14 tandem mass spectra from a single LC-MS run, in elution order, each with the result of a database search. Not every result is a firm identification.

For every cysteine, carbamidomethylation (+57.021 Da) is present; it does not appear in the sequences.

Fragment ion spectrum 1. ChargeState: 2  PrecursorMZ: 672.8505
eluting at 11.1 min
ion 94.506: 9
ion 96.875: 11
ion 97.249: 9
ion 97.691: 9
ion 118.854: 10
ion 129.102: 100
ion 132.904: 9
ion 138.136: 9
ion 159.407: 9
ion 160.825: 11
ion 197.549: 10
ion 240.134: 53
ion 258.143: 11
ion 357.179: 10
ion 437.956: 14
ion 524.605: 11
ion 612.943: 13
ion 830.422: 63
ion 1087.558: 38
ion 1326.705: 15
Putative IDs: {"KEEKPVQTEEK": "uncertain"}
Ions assigned: 129.102 y1-H2O | 240.134 b2-H2O | 258.143 b2 | 830.422 y7 | 1087.558 y9

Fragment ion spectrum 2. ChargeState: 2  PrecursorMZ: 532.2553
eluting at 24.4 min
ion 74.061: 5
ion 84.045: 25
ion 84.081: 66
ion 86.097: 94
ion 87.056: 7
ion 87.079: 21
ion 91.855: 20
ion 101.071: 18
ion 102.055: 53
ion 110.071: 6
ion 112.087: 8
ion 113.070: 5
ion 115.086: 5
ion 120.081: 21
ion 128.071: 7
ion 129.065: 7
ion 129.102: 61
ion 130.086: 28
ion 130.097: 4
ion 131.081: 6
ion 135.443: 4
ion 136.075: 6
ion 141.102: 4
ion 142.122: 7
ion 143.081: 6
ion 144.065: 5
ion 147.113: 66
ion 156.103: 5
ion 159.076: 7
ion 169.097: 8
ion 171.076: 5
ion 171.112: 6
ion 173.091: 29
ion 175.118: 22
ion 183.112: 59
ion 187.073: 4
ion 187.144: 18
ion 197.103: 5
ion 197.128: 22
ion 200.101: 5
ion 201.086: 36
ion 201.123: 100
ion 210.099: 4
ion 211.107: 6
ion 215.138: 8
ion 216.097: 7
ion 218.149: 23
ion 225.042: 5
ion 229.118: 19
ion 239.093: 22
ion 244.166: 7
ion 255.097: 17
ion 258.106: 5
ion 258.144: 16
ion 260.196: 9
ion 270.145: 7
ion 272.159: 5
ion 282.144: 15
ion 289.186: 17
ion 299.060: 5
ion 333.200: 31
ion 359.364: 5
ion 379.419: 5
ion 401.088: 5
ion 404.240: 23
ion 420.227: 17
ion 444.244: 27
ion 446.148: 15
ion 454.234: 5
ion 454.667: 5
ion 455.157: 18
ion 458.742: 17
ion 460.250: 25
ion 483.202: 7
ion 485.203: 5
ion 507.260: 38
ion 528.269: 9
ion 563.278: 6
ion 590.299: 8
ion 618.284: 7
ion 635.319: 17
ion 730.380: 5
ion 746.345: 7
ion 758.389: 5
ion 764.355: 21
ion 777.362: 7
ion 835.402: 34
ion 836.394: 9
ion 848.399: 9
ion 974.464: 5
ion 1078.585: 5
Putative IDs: {"EVAEQSMAAK": "secure"}
Precursor error: -5.2 ppm; Bonds covered: 8 of 9; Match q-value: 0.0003; Residues the ladder does not order: E1-V2
Ions assigned: 84.045 imm(E-H2O) | 84.081 imm(K-NH3) | 101.071 imm(Q) | 102.055 a1 | 129.102 y1-H2O | 130.086 y1-NH3 | 147.113 y1 | 201.123 a2 | 211.107 b2-H2O | 218.149 y2 | 229.118 b2 | 272.159 a3 | 282.144 b3-H2O | 289.186 y3 | 420.227 y4 | 507.260 y5 | 618.284 y6-NH3 | 635.319 y6 | 746.345 y7-H2O | 764.355 y7 | 835.402 y8

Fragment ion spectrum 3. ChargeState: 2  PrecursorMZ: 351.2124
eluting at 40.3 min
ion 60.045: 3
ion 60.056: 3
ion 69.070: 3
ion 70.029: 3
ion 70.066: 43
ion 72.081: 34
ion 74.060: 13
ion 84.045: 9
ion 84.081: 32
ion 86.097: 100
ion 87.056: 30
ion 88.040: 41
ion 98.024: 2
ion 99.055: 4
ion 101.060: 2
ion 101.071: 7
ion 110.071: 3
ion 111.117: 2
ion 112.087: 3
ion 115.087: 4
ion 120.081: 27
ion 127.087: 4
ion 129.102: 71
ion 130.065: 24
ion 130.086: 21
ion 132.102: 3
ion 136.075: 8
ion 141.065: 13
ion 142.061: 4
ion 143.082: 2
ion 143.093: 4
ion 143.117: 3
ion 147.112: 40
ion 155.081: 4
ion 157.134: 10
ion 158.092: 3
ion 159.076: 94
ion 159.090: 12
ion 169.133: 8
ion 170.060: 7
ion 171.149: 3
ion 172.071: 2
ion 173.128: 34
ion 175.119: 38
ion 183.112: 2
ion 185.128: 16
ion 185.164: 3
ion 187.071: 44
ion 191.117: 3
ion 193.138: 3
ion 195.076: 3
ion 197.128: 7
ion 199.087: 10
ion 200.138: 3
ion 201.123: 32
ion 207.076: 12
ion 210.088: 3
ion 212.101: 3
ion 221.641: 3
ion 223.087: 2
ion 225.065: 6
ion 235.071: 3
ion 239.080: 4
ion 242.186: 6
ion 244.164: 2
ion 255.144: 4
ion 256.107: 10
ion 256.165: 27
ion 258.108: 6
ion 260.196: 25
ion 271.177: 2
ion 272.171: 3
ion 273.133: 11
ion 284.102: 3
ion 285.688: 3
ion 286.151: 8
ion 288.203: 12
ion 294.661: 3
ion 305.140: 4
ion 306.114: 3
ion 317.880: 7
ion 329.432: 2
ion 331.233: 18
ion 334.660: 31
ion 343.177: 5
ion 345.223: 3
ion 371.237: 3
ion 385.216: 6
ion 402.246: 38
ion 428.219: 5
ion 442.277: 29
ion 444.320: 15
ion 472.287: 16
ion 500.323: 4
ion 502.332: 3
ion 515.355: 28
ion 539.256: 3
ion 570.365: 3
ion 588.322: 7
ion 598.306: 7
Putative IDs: {"DAALALK": "secure"}
Precursor error: -2.4 ppm; Bonds covered: 5 of 6; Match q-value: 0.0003; Residues the ladder does not order: D1-A2
Ions assigned: 84.081 imm(K-NH3) | 86.097 imm(L/I) | 88.040 a1 | 129.102 y1-H2O | 130.086 y1-NH3 | 147.112 y1 | 159.076 a2 | 187.071 b2 | 242.186 y2-H2O | 256.165 internal-AAL | 258.108 b3 | 260.196 y2 | 331.233 y3 | 444.320 y4 | 515.355 y5

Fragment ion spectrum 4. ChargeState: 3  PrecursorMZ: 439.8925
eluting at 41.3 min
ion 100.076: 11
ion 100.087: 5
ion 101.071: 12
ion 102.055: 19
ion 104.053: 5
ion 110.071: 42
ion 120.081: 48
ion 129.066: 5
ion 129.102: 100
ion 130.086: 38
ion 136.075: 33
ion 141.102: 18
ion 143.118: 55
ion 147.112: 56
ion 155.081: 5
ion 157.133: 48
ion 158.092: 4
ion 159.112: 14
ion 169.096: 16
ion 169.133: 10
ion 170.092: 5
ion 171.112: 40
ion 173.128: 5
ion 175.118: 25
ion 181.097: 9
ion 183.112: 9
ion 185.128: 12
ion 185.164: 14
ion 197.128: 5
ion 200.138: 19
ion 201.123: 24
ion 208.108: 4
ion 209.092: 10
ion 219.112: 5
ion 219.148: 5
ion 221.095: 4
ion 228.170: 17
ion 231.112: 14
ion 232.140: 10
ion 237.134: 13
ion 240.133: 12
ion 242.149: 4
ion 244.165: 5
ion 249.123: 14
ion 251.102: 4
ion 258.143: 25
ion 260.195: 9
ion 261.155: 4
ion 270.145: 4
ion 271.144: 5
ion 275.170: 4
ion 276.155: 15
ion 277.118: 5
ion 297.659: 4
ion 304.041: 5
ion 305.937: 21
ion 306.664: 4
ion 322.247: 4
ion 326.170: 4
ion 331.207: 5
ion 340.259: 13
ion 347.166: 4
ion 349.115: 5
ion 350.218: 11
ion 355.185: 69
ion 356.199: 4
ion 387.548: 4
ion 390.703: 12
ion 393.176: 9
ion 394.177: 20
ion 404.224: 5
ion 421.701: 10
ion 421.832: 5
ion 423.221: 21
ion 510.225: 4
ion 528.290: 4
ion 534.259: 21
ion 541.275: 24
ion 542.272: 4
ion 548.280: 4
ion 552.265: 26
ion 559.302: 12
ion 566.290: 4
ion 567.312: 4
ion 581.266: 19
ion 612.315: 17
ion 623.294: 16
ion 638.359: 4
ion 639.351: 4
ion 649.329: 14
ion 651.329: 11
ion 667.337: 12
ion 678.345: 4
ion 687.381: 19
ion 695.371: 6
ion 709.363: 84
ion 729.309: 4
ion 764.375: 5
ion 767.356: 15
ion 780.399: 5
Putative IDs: {"IVHSETVEFEK": "secure"}
Precursor error: -4.2 ppm; Bonds covered: 7 of 10; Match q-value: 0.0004; Residues the ladder does not order: I1-H3, S4-E5
Ions assigned: 102.055 imm(E) | 110.071 imm(H) | 120.081 imm(F) | 129.102 y1-H2O | 130.086 y1-NH3 | 147.112 y1 | 185.164 a2 | 258.143 y2-H2O | 276.155 y2 | 326.170 y5(2+) | 350.218 b3 | 423.221 y3 | 534.259 y4-H2O | 548.280 b5-H2O | 552.265 y4 | 566.290 b5 | 649.329 b6-H2O | 651.329 y5 | 667.337 b6

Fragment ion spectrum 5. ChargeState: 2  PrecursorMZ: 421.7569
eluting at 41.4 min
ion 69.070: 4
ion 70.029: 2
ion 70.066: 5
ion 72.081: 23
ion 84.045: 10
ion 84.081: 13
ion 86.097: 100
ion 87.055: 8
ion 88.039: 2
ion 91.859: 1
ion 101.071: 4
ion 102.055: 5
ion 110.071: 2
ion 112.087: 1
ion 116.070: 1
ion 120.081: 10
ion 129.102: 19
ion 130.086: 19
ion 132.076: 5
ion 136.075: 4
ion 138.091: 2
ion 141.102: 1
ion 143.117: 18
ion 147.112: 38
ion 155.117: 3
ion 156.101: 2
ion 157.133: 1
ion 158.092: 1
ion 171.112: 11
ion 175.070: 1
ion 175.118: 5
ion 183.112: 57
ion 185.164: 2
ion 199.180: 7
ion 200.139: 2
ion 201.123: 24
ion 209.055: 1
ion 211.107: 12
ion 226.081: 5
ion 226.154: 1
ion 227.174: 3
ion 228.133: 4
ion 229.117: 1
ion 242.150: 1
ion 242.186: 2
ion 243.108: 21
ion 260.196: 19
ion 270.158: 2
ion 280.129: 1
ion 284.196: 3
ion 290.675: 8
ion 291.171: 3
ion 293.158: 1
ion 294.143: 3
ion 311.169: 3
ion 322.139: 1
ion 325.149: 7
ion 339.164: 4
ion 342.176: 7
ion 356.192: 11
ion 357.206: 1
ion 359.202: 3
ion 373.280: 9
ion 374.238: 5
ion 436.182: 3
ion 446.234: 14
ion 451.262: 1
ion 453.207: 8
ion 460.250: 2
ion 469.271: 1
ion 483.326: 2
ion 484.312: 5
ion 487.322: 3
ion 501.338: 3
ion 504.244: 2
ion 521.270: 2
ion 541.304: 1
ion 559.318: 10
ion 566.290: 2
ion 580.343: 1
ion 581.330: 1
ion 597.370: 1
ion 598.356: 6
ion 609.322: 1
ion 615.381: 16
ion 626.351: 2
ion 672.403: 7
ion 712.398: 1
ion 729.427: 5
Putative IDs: {"INQINLK": "secure"}
Precursor error: -3.4 ppm; Bonds covered: 6 of 6; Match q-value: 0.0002; Residues the ladder does not order: none
Ions assigned: 84.045 imm(Q-NH3) | 84.081 imm(K-NH3) | 86.097 imm(L/I) | 87.055 imm(N) | 101.071 imm(Q) | 129.102 y1-H2O | 130.086 y1-NH3 | 147.112 y1 | 200.139 a2 | 211.107 b2-NH3 | 228.133 b2 | 242.186 y2-H2O | 260.196 y2 | 339.164 b3-NH3 | 356.192 b3 | 374.238 y3 | 451.262 b4-H2O | 469.271 b4 | 487.322 y4 | 566.290 b5-NH3 | 598.356 y5-NH3 | 615.381 y5 | 712.398 y6-NH3 | 729.427 y6

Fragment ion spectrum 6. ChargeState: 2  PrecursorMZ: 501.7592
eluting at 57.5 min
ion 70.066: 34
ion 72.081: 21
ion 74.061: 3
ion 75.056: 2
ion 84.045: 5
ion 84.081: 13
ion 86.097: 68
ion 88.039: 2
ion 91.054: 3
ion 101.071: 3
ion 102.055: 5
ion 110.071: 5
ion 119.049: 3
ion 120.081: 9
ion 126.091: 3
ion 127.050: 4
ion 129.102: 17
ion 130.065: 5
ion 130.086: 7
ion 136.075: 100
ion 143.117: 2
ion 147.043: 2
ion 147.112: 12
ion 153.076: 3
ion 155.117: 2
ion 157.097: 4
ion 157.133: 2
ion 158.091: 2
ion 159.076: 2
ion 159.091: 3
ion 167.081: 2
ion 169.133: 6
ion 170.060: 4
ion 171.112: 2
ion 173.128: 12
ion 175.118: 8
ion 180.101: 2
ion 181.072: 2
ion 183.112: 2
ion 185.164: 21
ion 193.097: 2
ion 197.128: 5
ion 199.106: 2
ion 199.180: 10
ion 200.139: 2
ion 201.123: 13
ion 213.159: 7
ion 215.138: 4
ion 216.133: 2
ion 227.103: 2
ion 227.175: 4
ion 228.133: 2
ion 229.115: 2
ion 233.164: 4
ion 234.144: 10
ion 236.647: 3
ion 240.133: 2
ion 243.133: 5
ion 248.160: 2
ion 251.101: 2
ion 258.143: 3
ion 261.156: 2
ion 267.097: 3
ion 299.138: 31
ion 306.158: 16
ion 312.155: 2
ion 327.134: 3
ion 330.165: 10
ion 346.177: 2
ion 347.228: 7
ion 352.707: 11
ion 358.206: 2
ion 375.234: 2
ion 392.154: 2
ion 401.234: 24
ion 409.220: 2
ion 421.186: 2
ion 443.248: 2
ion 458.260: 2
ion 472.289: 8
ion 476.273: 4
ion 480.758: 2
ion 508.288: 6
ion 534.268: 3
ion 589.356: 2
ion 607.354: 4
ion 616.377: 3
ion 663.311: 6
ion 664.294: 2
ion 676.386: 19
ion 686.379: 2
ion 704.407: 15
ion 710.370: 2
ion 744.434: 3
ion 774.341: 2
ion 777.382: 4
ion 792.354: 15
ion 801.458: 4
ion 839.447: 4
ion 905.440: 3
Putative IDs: {"YYSLELSK": "secure"}
Precursor error: -3.1 ppm; Bonds covered: 7 of 7; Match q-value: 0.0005; Residues the ladder does not order: none
Ions assigned: 84.045 imm(E-H2O) | 84.081 imm(K-NH3) | 86.097 imm(L/I) | 102.055 imm(E) | 129.102 y1-H2O | 130.086 y1-NH3 | 136.075 imm(Y) | 147.112 y1 | 216.133 y2-H2O | 234.144 y2 | 299.138 a2 | 312.155 internal-SLE-H2O | 327.134 b2 | 330.165 internal-SLE | 347.228 y3 | 443.248 internal-SLEL | 458.260 y4-H2O | 476.273 y4 | 589.356 y5 | 676.386 y6 | 839.447 y7

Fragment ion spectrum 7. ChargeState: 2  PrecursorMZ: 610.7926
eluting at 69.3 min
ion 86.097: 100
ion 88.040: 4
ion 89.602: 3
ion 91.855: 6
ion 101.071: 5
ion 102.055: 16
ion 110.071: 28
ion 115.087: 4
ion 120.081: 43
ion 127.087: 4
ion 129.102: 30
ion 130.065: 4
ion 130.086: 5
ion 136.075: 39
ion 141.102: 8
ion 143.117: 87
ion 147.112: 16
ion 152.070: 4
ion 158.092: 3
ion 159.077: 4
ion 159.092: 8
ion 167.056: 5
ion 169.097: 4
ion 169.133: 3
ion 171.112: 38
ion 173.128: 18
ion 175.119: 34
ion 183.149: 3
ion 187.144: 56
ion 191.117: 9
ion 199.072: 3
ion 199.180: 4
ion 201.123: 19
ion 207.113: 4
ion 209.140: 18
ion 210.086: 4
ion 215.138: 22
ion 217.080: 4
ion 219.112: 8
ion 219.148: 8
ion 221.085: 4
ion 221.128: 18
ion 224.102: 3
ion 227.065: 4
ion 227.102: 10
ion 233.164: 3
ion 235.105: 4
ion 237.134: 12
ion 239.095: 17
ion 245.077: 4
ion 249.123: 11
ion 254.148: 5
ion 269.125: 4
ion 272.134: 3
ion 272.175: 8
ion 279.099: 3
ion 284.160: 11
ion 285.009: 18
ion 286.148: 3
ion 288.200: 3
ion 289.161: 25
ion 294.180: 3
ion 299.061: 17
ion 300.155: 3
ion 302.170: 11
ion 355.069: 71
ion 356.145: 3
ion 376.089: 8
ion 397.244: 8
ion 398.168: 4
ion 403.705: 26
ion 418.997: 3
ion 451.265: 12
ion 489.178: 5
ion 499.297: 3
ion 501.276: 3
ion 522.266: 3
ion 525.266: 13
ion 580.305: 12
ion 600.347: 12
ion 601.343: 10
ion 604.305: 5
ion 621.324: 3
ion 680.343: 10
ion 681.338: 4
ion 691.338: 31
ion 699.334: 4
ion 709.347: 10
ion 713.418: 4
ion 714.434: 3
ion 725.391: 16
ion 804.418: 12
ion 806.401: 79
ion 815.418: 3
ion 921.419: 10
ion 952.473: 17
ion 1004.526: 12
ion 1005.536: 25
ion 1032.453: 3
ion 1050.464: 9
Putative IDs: {"GLEDPEEYLR": "secure"}
Precursor error: -1.2 ppm; Bonds covered: 8 of 9; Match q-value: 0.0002; Residues the ladder does not order: G1-L2
Ions assigned: 86.097 imm(L/I) | 88.040 imm(D) | 102.055 imm(E) | 136.075 imm(Y) | 143.117 a2 | 158.092 y1-NH3 | 171.112 b2 | 175.119 y1 | 288.200 y2 | 300.155 b3 | 356.145 internal-PEE | 403.705 y6(2+) | 451.265 y3 | 580.305 y4 | 691.338 y5-H2O | 709.347 y5 | 806.401 y6 | 921.419 y7 | 1032.453 y8-H2O | 1050.464 y8

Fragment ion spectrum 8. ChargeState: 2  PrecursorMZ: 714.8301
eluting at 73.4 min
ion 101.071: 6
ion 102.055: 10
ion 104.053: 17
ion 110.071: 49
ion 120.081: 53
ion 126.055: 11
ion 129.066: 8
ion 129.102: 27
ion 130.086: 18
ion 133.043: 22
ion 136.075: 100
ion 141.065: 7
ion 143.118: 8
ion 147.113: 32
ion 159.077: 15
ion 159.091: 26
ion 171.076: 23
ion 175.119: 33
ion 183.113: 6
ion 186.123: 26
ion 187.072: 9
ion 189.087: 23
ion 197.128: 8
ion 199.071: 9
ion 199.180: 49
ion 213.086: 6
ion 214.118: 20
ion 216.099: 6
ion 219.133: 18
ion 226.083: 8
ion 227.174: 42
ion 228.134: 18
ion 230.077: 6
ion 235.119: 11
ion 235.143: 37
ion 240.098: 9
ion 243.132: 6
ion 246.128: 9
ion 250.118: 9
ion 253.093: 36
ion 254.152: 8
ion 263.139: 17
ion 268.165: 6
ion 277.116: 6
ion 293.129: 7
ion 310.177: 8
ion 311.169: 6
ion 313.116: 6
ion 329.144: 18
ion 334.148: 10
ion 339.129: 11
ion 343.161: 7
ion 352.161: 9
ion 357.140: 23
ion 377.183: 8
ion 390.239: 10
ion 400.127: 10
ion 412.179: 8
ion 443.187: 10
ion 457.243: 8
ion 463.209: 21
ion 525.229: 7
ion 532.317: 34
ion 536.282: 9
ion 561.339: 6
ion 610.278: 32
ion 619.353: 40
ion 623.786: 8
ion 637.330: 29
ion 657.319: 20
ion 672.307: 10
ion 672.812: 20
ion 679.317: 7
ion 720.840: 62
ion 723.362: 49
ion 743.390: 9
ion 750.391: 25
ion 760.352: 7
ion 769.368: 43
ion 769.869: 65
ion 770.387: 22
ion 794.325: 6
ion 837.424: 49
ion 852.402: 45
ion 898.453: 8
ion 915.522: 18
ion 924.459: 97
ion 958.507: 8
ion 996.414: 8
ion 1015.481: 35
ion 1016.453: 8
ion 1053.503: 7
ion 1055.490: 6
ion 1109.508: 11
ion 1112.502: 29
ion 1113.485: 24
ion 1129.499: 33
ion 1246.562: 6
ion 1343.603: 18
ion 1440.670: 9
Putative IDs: {"GEINYELFCGAR": "secure"}
Precursor error: -3.3 ppm; Bonds covered: 6 of 11; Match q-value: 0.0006; Residues the ladder does not order: G1-E2, I3-Y5, C9-A11
Ions assigned: 102.055 imm(E) | 120.081 imm(F) | 133.043 imm(C(cam)) | 136.075 imm(Y) | 159.077 a2 | 175.119 y1 | 187.072 b2 | 463.209 y4 | 610.278 y5 | 723.362 y6 | 852.402 y7

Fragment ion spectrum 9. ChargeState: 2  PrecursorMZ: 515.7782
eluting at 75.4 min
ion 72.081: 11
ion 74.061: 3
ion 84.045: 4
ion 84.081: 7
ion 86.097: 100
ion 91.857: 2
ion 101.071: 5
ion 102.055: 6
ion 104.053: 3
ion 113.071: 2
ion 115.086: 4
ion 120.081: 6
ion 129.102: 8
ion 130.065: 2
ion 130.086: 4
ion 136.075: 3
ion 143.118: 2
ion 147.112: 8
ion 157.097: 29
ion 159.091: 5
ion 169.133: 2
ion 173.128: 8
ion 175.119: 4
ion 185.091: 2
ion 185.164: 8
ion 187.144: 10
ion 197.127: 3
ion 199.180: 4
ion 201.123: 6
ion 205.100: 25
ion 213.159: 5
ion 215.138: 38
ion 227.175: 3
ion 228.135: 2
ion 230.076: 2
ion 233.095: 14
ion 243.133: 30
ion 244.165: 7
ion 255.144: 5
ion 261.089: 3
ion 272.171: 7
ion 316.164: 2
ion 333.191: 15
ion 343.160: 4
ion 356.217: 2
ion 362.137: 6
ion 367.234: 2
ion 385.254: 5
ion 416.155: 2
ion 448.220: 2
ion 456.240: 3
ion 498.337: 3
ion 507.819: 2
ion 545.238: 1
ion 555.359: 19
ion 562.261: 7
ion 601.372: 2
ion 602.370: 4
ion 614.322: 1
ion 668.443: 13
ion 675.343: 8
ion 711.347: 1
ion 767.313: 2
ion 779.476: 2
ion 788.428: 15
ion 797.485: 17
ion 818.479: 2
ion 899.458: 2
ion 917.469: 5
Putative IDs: {"IELLNDWK": "probable"}
Precursor error: -7.4 ppm; Bonds covered: 7 of 7; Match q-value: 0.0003; Residues the ladder does not order: none
Ions assigned: 84.045 imm(E-H2O) | 84.081 imm(K-NH3) | 86.097 imm(L/I) | 102.055 imm(E) | 129.102 y1-H2O | 130.086 y1-NH3 | 147.112 y1 | 159.091 imm(W) | 199.180 internal-LL-CO | 215.138 a2 | 227.175 internal-LL | 228.135 internal-LN | 230.076 internal-ND | 243.133 b2 | 316.164 y2-NH3 | 333.191 y2 | 343.160 internal-LND | 356.217 b3 | 416.155 internal-NDW | 448.220 y3 | 456.240 internal-LLND | 545.238 y4-NH3 | 562.261 y4 | 675.343 y5 | 788.428 y6 | 899.458 y7-H2O | 917.469 y7

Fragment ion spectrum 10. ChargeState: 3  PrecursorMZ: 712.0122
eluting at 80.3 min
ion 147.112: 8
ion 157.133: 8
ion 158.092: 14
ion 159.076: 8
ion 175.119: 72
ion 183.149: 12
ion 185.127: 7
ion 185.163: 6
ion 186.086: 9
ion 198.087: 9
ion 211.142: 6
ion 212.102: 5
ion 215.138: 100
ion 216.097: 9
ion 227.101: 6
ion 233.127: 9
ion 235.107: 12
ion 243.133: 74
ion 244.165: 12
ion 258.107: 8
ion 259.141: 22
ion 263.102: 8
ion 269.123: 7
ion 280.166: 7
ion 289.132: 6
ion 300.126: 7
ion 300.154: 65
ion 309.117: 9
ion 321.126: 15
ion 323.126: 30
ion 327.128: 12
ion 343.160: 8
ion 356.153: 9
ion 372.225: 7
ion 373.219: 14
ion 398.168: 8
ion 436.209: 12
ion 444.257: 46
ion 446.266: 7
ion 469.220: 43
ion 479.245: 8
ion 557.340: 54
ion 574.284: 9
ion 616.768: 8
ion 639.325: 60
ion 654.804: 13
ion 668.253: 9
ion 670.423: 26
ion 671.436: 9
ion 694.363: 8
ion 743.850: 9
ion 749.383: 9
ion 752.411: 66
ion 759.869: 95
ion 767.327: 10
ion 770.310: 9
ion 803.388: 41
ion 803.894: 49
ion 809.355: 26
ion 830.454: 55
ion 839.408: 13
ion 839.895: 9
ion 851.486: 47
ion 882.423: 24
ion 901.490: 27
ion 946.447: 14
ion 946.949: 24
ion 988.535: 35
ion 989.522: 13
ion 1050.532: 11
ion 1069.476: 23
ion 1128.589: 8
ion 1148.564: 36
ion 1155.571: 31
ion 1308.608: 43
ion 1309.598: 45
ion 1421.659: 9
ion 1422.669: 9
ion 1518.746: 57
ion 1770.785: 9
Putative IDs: {"IEGASASPICCHVLGIYMR": "secure"}
Precursor error: -1.0 ppm; Bonds covered: 13 of 18; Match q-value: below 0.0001; Residues the ladder does not order: I1-E2, S5-A6, P8-I9, G15-I16, Y17-M18
Ions assigned: 158.092 y1-NH3 | 159.076 internal-AS | 175.119 y1 | 183.149 internal-PI-CO | 198.087 internal-GAS-H2O | 211.142 internal-PI | 215.138 a2 | 216.097 internal-GAS | 243.133 b2 | 258.107 internal-EGA | 289.132 y2-NH3 | 300.154 b3 | 343.160 internal-SASP | 469.220 y3 | 639.325 y5 | 654.804 y10(2+) | 752.411 y6 | 759.869 y12(2+) | 767.327 internal-PICCHV | 803.388 y13(2+) | 803.894 y13(2+) 13C | 851.486 y7 | 882.423 y15(2+) | 946.447 y17(2+) | 946.949 y17(2+) 13C | 988.535 y8 | 1148.564 y9 | 1308.608 y10 | 1518.746 y12

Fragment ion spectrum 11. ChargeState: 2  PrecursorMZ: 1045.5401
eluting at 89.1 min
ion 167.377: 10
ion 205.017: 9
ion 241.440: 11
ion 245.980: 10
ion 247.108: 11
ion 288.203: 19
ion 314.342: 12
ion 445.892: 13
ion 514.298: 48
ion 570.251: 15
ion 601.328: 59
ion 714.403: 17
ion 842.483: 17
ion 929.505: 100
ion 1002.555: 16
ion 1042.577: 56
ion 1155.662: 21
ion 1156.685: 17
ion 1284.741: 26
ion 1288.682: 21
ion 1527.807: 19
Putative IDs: {"YTTPTDQQLISQLSPELR": "probable"}
Precursor error: -1.7 ppm; Bonds covered: 8 of 17; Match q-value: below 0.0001; Residues the ladder does not order: Y1-Q8, P15-E16, L17-R18
Ions assigned: 247.108 b2-H2O | 288.203 y2 | 514.298 y4 | 570.251 internal-PTDQQ | 601.328 y5 | 714.403 y6 | 842.483 y7 | 929.505 y8 | 1042.577 y9 | 1155.662 y10

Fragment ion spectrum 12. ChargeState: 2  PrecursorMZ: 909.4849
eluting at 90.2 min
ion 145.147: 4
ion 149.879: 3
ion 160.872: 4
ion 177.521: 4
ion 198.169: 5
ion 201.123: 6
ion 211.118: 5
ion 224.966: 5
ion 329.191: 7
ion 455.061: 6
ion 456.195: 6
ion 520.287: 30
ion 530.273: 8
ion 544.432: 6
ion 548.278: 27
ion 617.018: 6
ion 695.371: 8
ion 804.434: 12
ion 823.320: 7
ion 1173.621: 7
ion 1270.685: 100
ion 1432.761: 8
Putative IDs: {"(-17.03)-QVVTHPANALSFLQPGR": "probable"}
Precursor error: -1.7 ppm; Bonds covered: 4 of 16; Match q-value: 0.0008; Residues the ladder does not order: Q1-H5, A7-L10, S11-Q14, P15-R17
Ions assigned: 201.123 internal-VT | 329.191 y3 | 520.287 a5 | 530.273 b5-H2O | 548.278 b5 | 695.371 y13-H2O(2+) | 804.434 y7 | 1173.621 y11 | 1270.685 y12

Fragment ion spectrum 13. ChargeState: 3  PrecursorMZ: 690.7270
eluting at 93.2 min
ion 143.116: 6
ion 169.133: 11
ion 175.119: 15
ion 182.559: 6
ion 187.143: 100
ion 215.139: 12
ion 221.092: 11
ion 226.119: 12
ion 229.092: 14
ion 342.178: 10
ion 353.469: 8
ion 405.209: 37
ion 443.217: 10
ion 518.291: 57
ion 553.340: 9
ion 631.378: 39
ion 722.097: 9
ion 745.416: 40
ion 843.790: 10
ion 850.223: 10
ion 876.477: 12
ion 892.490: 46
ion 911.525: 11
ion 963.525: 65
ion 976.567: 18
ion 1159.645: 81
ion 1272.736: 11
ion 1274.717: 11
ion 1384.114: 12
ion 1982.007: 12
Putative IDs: {"TINNINKLPVAFNIITER": "secure"}
Precursor error: -2.0 ppm; Bonds covered: 11 of 17; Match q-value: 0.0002; Residues the ladder does not order: T1-I2, I5-K7, P9-V10, T16-E17
Ions assigned: 175.119 y1 | 187.143 a2 | 215.139 b2 | 229.092 internal-NN | 342.178 internal-INN | 405.209 y3 | 443.217 b4 | 518.291 y4 | 631.378 y5 | 745.416 y6 | 892.490 y7 | 911.525 b8 | 963.525 y8 | 1159.645 y10 | 1272.736 y11

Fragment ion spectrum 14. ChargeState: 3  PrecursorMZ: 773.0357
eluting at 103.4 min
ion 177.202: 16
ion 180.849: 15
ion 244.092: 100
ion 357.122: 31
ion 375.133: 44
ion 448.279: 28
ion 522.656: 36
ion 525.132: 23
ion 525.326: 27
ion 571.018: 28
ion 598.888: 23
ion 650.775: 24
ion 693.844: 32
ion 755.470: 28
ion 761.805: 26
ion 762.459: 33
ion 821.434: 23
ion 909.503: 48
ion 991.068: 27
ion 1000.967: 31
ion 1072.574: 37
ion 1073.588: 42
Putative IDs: {"ENMVITNEPGCYFNQFLIK": "probable"}
Precursor error: -2.8 ppm; Bonds covered: 6 of 18; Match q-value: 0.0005; Residues the ladder does not order: E1-N2, V4-E8, P9-C11, N14-K19
Ions assigned: 244.092 b2 | 357.122 b3-H2O | 375.133 b3 | 693.844 y11(2+) | 762.459 y6 | 909.503 y7 | 1072.574 y8

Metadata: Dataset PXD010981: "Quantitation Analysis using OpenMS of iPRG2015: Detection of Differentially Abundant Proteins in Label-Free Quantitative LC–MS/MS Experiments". Organism(s): Saccharomyces cerevisiae. Sample conditions: strain: S288c (ATCC 204508); material: tryptic digest of whole cells with spiked-in protein digests; spike-in mixture: sample 1. The peptides result from digestion with trypsin. Fragment spectra were generated by HCD and measured on Q Exactive.